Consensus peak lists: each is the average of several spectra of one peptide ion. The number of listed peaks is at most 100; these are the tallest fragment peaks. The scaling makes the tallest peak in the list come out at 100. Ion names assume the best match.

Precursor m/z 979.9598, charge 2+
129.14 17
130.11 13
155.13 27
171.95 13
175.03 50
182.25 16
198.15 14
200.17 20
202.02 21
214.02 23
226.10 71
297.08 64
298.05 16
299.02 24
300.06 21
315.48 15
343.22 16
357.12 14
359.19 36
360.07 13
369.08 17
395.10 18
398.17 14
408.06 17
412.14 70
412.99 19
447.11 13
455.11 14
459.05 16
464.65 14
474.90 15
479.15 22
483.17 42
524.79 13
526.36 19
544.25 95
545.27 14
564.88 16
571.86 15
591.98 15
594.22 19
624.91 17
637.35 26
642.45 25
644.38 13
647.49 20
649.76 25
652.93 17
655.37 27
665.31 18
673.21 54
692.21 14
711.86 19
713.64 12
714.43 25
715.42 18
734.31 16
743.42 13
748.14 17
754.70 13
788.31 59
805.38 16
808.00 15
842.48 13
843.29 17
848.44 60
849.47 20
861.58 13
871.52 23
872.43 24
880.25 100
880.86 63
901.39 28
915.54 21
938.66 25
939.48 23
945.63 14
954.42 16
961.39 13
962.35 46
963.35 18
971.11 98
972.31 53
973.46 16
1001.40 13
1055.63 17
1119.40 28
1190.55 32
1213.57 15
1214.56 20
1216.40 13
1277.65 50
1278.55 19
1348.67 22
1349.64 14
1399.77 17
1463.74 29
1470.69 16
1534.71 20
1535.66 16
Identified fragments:
m/z 447.11: y4
m/z 544.25: y5 +P
m/z 673.21: y6 +E
m/z 788.31: y7 +D
m/z 901.39: y8 +I
m/z 1119.40: y10 +M[Oxidation]A
m/z 1190.55: y11 +A
m/z 1277.65: y12 +S
m/z 1348.67: y13 +A
m/z 1463.74: y14 +D
m/z 1534.71: y15 +A
m/z 880.25: y17(2+) +PQ
m/z 200.17: b2 +QA
m/z 297.08: b3 +P
m/z 129.14: y1-H2O
m/z 343.22: y3-NH3
m/z 655.37: y6-H2O
m/z 954.42: y9-H2O
m/z 408.06: b4-NH3
m/z 479.15: b5-NH3
m/z 594.22: b6-NH3
m/z 665.31: b7-NH3
m/z 171.95: a2
m/z 971.11: parent-H2O(2+)
m/z 545.27: y5 13C
m/z 1278.55: y12 13C
m/z 1349.64: y13 13C
m/z 1535.66: y15 13C
Candidates:
* QAPQADASAM[Oxidation]AIDEPSNVK (99%)
Backbone bonds with an ion: 13 of 18 | Protein match: Probable histone deacetylase 19 (P56521) | Position in protein: 476-494 | Stretches of unproven order: Q1-A2, M10-A11, S16-K19

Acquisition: Species of origin: Zea mays. The fragments were produced by HCD. Expect fragment mass errors of up to 0.5 m/z.